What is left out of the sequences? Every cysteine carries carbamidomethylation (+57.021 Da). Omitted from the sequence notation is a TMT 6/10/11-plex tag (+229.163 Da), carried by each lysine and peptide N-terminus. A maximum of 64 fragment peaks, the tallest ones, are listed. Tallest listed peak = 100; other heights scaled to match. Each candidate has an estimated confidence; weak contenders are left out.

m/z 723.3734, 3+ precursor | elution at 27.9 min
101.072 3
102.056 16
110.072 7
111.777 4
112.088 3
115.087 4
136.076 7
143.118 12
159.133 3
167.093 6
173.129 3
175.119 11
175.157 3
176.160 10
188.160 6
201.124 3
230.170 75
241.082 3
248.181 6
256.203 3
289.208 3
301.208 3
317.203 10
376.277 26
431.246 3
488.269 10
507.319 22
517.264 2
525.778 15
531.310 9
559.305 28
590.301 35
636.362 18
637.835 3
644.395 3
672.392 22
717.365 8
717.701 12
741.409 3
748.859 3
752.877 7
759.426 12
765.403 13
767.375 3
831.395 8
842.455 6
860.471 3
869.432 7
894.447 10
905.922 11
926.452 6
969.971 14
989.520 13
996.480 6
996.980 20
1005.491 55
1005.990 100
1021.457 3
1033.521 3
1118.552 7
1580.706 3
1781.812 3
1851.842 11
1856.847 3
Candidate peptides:
#1 SNGALSTEEREEEMK: 90%
Mods: only the fixed ones
Molecular formula: C83[13C]8H152N22[15N]2O34S
Precursor error: +7.0 ppm
Share of listed intensity explained: 57%
Peak identities:
102.056 → imm(E)
112.088 → imm(R-NH3)
173.129 → internal LS-CO
201.124 → internal LS
230.170 → tag ion
289.208 → a1
317.203 → b1
376.277 → y1
431.246 → b2
488.269 → b3
507.319 → y2
517.264 → y6-NH3 2+
525.778 → y6 2+
531.310 → a4
559.305 → b4
590.301 → y7 2+
636.362 → y3
637.835 → b10 2+
644.395 → a5
672.392 → b5
717.365 → p-H2O 3+
717.701 → p-NH3 3+
741.409 → b6-H2O
748.859 → y10 2+
759.426 → b6
765.403 → y4
831.395 → b13 2+
842.455 → b7-H2O
860.471 → b7
869.432 → y13 2+
894.447 → y5
926.452 → y14 2+
989.520 → b8
1033.521 → y6-NH3
1118.552 → b9

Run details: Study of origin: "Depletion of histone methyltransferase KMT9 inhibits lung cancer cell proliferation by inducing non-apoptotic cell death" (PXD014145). Organism: Homo sapiens. Conditions of this sample: strain: A549; material: cells; time: 3 days after transfection; medium: DMEM with 10% fetal calf serum; mixed conditions: siControl and siKMT9alpha knock-down, 4 replicates each. enzyme=trypsin. Fragment spectra were generated by HCD and measured on Q Exactive.